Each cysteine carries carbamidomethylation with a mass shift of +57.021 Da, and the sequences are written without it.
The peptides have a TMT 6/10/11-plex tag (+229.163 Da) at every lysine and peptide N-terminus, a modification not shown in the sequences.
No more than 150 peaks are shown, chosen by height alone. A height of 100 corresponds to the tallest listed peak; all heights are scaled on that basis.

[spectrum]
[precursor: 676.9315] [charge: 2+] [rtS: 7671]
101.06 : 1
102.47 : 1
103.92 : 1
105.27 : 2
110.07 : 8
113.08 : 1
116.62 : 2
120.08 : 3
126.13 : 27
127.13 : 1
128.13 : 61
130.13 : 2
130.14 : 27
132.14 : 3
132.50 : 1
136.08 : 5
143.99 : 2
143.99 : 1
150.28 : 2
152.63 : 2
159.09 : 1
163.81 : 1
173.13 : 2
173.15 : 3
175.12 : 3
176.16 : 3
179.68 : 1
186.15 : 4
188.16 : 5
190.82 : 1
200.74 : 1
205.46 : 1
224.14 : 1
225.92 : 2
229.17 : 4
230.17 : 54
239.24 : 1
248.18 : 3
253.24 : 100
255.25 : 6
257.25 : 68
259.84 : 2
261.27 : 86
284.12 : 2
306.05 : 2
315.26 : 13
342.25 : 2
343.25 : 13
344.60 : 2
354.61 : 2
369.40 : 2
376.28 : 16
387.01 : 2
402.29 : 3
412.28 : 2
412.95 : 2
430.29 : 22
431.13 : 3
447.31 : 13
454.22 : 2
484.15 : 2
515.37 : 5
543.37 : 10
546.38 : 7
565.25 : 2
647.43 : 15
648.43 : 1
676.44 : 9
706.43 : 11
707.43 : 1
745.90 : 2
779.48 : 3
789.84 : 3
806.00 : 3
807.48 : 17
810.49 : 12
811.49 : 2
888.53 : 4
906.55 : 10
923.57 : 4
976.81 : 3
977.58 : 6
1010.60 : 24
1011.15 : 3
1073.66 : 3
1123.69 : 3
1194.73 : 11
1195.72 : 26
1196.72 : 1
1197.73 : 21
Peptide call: ISIYTVAK (prob. 99%)
Precursor error: +0.3 ppm; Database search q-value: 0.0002; Neutral mass: 1351.848 Da
Peaks accounted for: y1+ +K 376.28 | y2+ +A 447.31 | y3+ +V 546.38 | y4+ +T 647.43 | y5+ +Y 810.49 | y6+ +I 923.57 | y7+ +S 1010.60 | b1+ +I 343.25 | b2+ +S 430.29 | b3+ +I 543.37 | b4+ +Y 706.43 | b5+ +T 807.48 | b6+ +V 906.55 | b7+ +A 977.58 | b2-H2O+ 412.28 | b6-H2O+ 888.53 | a1+ 315.26 | a2+ 402.29 | a3+ 515.37 | a5+ 779.48 | Y immonium 136.08 | intact tag 230.17 | tag reporter 126.13 | tag reporter 127.13 | tag reporter 128.13 | tag reporter 130.13 | tag reporter 130.14 | y4+ M+1 648.43 | b4+ M+1 707.43 | y5+ M+1 811.49

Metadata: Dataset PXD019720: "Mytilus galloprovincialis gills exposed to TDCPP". Material from Mytilus galloprovincialis was analysed. The sample: run type: fraction series; material: gills; mixed conditions: control, solvent control (acetone) and TDCPP 10 µg/L at 7 and 28 days; extract: high pH reversed-phase peptide fraction; fraction: fraction 7. Proteins were digested with trypsin. The spectra were recorded on LTQ Orbitrap Elite.